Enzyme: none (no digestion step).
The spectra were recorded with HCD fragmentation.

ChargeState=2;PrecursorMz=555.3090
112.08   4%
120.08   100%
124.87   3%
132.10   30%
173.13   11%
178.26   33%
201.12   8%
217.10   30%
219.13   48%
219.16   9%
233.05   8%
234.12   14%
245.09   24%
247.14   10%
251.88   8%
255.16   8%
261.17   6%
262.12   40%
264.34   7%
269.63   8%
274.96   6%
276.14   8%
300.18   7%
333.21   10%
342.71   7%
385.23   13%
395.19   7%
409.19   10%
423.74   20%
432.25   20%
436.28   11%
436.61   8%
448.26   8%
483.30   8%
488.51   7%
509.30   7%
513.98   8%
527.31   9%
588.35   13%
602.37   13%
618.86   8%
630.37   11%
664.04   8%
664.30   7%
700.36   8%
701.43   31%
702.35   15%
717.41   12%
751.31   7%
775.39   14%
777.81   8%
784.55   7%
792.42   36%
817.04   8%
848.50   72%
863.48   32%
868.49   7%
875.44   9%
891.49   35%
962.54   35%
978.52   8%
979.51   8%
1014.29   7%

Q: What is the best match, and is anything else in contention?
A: FNFLRNVSL, 99%

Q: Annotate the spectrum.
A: 132.10 [y1+ +L], 219.13 [y2+ +S], 432.25 [y4+ +NV], 588.35 [y5+ +R], 701.43 [y6+ +L], 848.50 [y7+ +F], 962.54 [y8+ +N], 262.12 [b2+ +FN], 409.19 [b3+ +F], 792.42 [b6+ +LRN], 891.49 [b7+ +V], 978.52 [b8+ +S], 201.12 [y2-H2O+], 342.71 [y6-NH3++], 245.09 [b2-NH3+], 775.39 [b6-NH3+], 234.12 [a2+], 483.30 [int(LRNV)], 120.08 [imm. F]

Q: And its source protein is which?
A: Rho GTPase-activating protein 11A (ARHGAP11A, Q6P4F7), residues 175 to 183 (not unique: other genes encoding it, 1).

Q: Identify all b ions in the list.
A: b2, b3, b6, b7 and b8.

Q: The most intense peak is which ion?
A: mz=120.08; ion=imm. F; description=the immonium ion of phenylalanine

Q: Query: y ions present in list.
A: y1, y2, y4, y5, y6, y7 and y8.